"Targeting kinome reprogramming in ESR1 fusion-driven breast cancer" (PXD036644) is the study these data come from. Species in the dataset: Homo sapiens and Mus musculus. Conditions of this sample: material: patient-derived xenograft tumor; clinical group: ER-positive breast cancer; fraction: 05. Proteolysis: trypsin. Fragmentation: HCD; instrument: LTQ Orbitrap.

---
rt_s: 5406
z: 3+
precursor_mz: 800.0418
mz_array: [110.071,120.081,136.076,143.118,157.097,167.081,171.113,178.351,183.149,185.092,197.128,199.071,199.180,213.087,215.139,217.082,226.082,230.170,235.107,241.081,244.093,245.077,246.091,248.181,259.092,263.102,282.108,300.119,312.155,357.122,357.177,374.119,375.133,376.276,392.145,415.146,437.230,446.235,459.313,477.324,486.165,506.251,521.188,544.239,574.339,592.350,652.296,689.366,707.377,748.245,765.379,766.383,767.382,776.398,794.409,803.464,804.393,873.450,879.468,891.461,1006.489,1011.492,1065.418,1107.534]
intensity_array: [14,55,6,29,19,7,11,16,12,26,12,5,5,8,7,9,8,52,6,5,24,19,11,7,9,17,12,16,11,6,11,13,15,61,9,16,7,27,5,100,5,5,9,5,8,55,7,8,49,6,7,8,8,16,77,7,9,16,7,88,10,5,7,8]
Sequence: GLFDEEMNEILTDPSDDTK(+229.16) - secure, 99%
PTMs: a TMT 6/10/11-plex tag on K19; Elemental formula: C99[13C]4H161N22[15N]O40S; Monoisotopic mass: 2397.1096 Da; Error: -2.5 ppm; Measured neutral mass: 2397.104 Da; Order not fixed by the main ion series: G1-L2, F3-E9
Interpreted peaks: 477.324: y2, 891.461: y6, 794.409: y5, 376.276: y1, 592.350: y3, 120.081: imm F, 230.170: whole tag, 707.377: y4, 143.118: a2, 446.235: y6++, 185.092: internal-PS, 244.093: internal-NE, 157.097: internal-PS-CO, 245.077: internal-DE, 263.102: internal-FD, 776.398: y5-H2O, 873.450: y6-H2O, 300.119: internal-DPS, 415.146: internal-DPSD, 375.133: internal-EMN, 374.119: internal-DEE, 282.108: internal-DPS-H2O, 197.128: internal-LT-H2O, 171.113: b2, 357.177: internal-NEI, 246.091: internal-MN, 1006.489: y7, 217.082: internal-TD, 392.145: internal-FDE, 259.092: internal-EE, 521.188: internal-FDEE, 574.339: y3-H2O, 213.087: internal-DP, 226.082: internal-NE-H2O, 1107.534: y8, 689.366: y4-H2O, 437.230: y6-H2O++, 215.139: internal-LT, 1065.418: b9, 167.081: internal-PS-H2O, 357.122: internal-EMN-H2O, 235.107: internal-FD-CO, 241.081: internal-EE-H2O, 459.313: y2-H2O, 199.071: internal-TD-H2O, 544.239: b5-H2O